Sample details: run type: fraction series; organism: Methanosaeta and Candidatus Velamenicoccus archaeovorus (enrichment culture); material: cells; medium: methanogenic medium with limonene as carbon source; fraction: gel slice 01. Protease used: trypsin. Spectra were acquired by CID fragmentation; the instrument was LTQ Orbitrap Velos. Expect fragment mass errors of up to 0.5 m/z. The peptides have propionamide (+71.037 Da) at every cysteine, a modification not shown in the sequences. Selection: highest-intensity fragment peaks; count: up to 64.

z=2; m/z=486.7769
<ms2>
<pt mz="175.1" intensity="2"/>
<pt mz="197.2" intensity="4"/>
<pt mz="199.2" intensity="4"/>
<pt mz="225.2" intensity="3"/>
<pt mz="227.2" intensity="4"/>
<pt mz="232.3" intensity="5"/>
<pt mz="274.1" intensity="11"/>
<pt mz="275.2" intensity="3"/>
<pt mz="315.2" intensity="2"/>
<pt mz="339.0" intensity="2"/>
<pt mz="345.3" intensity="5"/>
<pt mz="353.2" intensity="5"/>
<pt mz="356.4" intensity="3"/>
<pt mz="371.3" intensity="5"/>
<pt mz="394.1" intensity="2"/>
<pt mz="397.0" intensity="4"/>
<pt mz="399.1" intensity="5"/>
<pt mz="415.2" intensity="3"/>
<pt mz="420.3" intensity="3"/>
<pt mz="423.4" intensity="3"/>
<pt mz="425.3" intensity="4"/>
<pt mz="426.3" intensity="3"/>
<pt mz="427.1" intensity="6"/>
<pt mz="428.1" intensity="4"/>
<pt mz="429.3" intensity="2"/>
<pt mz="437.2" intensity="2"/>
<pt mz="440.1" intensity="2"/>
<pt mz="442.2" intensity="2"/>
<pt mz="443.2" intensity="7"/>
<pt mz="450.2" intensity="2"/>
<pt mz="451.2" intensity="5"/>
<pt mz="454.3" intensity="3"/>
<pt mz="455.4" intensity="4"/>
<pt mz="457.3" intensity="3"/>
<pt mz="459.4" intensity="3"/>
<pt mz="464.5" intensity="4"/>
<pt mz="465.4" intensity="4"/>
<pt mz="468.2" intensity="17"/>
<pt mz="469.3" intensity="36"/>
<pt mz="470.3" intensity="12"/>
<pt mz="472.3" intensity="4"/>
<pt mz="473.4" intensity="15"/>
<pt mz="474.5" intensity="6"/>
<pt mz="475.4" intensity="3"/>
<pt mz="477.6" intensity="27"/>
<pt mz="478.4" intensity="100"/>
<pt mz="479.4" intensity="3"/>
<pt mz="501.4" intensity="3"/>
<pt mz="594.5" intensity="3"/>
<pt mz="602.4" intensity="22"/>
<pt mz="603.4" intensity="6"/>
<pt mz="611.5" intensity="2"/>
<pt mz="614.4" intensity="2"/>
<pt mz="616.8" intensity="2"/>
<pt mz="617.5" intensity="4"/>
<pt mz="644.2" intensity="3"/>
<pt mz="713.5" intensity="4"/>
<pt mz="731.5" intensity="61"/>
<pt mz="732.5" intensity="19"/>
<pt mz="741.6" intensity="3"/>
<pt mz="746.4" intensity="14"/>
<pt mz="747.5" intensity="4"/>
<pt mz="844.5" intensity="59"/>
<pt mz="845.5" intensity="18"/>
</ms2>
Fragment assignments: 731.5 = y6; 844.5 = y7; 477.6 = precursor-H2O++; 602.4 = y5; 732.5 = y6 isotope; 845.5 = y7 isotope; 473.4 = y4; 474.5 = y4 isotope; 603.4 = y5 isotope; 345.3 = y3; 371.3 = b3; 232.3 = y2; 741.6 = b6; 225.2 = b2-NH3; 611.5 = b5-NH3
Suggested sequence: KLEEQLGR, probability 0.99
Mods: none
Formula: C41H73N13O14
Calculated monoisotopic mass: 971.5400 Da
Share of listed intensity explained: 43%
Cleavages seen: 6 of 7
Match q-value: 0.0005
Order taken from the database: G7-R8